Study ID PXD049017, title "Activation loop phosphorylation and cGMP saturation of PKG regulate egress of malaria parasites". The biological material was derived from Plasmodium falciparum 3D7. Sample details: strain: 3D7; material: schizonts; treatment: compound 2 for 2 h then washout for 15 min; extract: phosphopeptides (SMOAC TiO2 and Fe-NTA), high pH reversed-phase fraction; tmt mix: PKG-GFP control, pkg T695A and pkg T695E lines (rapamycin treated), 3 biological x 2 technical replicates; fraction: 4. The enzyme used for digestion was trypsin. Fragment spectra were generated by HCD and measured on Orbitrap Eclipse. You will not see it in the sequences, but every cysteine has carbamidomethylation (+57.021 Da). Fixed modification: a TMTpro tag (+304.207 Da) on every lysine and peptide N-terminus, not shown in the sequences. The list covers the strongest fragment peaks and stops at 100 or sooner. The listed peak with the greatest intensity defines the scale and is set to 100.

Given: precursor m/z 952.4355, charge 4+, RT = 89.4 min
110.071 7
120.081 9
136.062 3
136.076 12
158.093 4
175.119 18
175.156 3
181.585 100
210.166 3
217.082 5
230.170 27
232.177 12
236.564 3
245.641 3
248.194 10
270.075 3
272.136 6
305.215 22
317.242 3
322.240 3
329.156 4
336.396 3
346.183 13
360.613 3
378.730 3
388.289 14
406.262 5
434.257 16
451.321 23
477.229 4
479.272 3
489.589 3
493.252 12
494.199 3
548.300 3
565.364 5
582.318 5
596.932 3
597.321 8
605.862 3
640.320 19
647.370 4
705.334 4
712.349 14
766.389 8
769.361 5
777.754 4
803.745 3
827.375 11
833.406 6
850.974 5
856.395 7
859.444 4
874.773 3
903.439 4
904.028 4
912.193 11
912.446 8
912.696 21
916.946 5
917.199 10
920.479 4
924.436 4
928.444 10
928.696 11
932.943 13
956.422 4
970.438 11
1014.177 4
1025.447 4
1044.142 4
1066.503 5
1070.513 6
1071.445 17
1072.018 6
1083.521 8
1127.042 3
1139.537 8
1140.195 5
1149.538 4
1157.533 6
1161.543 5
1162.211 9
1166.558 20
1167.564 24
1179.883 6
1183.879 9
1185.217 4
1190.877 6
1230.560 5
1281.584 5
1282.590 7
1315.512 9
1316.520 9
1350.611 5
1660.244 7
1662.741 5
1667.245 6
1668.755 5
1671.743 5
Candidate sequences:
1) EYDDEDEDKKDS(ph)DM(ox)LNSEFFGNR [99%]
PTMs: phosphorylation on S12 and oxidation on M14 | Elemental formula: C140[13C]21H244N33[15N]6O62PS | Theoretical neutral mass: 3805.7124 Da | Precursor error: +0.1 ppm | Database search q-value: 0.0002
Peaks accounted for: F immonium (120.08), Y immonium (136.08), y1-NH3 (158.09), y1 (175.12), y2-NH3 (272.14), intact tag (305.22), y3-NH3 (329.16), y3 (346.18), a1 (406.26), b1 (434.26), y4 (493.25), b2 (597.32), y5 (640.32), b3 (712.35), y6 (769.36), b4 (827.38), y7 (856.40), b5 (956.42), y8 (970.44), y9-NH3 (1066.50), b6 (1071.45), y9 (1083.52), y10-CH4SO (1166.56), y10-CH4SO iso1 (1167.56), y10 (1230.56), y11-CH4SO (1281.58), y11-CH4SO iso1 (1282.59), b8 (1315.51), b8 iso1 (1316.52)